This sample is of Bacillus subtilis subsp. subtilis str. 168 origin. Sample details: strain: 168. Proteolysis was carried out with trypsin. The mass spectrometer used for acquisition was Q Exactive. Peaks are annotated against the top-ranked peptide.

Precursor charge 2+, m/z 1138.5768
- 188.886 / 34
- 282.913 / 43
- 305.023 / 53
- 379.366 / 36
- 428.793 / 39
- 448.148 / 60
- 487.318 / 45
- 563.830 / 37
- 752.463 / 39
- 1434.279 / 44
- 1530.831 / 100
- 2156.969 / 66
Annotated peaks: 487.318 -> y4, 1530.831 -> y13, 448.148 -> b4
Proposed peptides:
1. MSNDGLQPLIESDFIEIVQK	60%